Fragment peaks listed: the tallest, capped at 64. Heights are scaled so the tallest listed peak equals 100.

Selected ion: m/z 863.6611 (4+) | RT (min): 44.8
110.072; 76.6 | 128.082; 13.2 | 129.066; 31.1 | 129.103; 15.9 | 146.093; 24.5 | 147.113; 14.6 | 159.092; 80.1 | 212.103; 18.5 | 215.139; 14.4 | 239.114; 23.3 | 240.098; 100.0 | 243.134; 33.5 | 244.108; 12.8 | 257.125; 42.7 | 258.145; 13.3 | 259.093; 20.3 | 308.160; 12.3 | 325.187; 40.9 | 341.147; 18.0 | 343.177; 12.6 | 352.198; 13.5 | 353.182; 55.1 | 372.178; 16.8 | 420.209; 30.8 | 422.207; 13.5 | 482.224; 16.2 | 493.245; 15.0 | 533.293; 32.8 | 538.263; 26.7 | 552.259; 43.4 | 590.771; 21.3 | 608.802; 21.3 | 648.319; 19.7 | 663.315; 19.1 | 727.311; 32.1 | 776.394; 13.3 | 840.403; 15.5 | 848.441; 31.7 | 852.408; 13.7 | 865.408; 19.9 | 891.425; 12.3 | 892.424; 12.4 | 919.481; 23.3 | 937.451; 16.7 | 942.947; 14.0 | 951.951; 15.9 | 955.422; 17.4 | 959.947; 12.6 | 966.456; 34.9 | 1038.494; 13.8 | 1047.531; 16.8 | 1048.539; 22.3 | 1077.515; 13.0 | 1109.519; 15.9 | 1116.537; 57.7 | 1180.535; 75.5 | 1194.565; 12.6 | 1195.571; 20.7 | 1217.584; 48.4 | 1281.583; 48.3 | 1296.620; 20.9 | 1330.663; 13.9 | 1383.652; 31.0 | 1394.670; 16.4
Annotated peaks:
- y1, 147.11
- y3, 422.21
- y4, 493.25
- y6, 727.31
- y7, 840.40
- y8, 955.42
- y10, 1180.54
- y10 2+, 590.77
- y11, 1281.58
- y12, 1394.67
- y20 2+, 1109.52
- b2, 257.13
- y1-H2O, 129.10
- y2-NH3, 258.15
- y6-CH4SO, 663.32
- y7-CH4SO, 776.39
- y8-CH4SO, 891.43
- y10-CH4SO, 1116.54
- y12-CH4SO, 1330.66
- b2-H2O, 239.11
- b2-NH3, 240.10
- b3-H2O, 352.20
- b3-NH3, 353.18
- b4-NH3, 482.22
- b7-H2O, 852.41
- b8-H2O, 966.46
- b9-H2O 2+, 552.26
- b10-NH3, 1217.58
- b10-H2O 2+, 608.80
- b17-H2O 2+, 951.95
- b19-NH3 2+, 1077.52
- int. IT, 215.14
- int. IE, 243.13
- int. EE, 259.09
- int. PQD, 341.15
- int. IEE, 372.18
- H immonium, 110.07
- y8-CH4SO 13C, 892.42
Peptide call: QQIEELENHLATQANNSHITPQDLSM(+15.99)AM(+15.99)QK
Confidence in the match: strong, 90%
Chemical formula: C142H231N43O53S2 | Explained intensity: 63% | Bond coverage: 11 of 29 | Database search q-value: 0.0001 | From protein: Nucleoporin p58/p45 (NUP58, Q9BVL2) | Location: 362-391 | Species: Homo sapiens | Precursor neutral mass: 3450.615 Da | Order not fixed by the main ion series: I3-L10, A11-H18, P21-Q22, S25-M26, M28-Q29

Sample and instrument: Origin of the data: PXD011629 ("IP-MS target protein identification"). Digestion: trypsin. The fragments were produced by HCD.